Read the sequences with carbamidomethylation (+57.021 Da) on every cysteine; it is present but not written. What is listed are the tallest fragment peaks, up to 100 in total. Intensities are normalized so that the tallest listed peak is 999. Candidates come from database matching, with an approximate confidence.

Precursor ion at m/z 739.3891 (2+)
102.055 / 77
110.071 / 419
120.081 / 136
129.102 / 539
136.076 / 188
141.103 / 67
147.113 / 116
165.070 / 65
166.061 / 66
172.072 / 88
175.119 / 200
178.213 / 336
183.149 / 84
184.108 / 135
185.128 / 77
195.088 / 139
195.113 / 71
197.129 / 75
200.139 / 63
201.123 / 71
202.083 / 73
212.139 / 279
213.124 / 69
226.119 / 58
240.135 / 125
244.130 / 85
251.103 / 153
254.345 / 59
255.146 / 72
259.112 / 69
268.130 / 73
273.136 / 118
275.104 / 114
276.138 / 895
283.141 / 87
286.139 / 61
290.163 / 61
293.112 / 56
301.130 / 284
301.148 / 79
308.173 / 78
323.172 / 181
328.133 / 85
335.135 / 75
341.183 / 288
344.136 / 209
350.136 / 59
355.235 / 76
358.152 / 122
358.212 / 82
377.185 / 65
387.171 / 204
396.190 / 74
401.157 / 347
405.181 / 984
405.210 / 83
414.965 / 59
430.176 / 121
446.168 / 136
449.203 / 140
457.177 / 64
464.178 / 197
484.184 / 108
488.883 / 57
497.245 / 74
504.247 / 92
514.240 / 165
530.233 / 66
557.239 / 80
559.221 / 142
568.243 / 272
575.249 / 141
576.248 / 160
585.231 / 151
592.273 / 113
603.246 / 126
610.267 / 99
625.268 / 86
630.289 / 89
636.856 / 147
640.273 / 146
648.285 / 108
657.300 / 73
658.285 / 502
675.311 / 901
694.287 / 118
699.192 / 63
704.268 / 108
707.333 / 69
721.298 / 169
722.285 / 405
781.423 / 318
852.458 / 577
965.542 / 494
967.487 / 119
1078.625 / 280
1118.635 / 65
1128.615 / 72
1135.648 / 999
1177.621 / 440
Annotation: 175.119 y1 +R | 781.423 y7 | 852.458 y8 +A | 965.542 y9 +I | 1078.625 y10 +L | 1135.648 y11 +G | 636.856 y12^2 +H | 358.212 y3-NH3 | 308.173 int HGL | 355.235 int GLIA | 377.185 int ASFA | 110.071 Imm-H | 120.081 Imm-F | 136.076 Imm-Y
Best match: [+42.0106]-YHGLIASFATSLR - 0.90
Formula: C68H104N18O19
Monoisotopic mass: 1476.7725 Da
Explained intensity: 23%
Bond coverage: 7 of 12
Residues whose order the peaks leave open: S7-L12

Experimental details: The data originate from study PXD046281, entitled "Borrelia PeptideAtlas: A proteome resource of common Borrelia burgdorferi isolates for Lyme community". Organism(s): Borreliella burgdorferi. Experimental condition: run type: fraction series; strain: B31-5A4; extract: total proteome, high pH reversed-phase fractionation; fraction: fraction 4.